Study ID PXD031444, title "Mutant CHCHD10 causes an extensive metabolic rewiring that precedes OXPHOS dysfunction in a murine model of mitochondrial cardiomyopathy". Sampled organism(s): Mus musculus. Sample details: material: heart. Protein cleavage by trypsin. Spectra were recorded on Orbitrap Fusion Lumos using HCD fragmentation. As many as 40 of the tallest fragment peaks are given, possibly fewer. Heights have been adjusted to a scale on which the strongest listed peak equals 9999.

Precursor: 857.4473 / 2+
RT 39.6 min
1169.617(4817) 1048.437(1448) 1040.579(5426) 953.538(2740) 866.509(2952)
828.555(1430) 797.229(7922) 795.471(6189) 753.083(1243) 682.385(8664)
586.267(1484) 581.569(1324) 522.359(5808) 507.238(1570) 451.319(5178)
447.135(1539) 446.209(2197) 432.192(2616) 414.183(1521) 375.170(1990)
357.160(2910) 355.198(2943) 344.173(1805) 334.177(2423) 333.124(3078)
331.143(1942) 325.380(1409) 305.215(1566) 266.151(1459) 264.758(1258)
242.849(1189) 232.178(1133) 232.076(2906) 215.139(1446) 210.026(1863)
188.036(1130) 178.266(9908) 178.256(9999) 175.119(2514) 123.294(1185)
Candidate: LTC(cam)AVESSALC(cam)AK(tmtpro), near certain, 99%
Chemical formula: C65[13C]7H125N17[15N]2O24S2
From protein: Titin (Ttn, A2ASS6)
Protein positions: 34524-34536
Taxon: Mus musculus
Stretches of unproven order: L1-T2
Ions assigned:
mz,ion
215.139,b2
232.076,internal C(cam)A
305.215,intact tag
331.143,internal C(cam)AV
333.124,internal TC(cam)A
357.160,b3-18
375.170,b3
432.192,internal TC(cam)AV
446.209,b4
451.319,y1
522.359,y2
682.385,y3
795.471,y4
866.509,y5
953.538,y6
1040.579,y7
1169.617,y8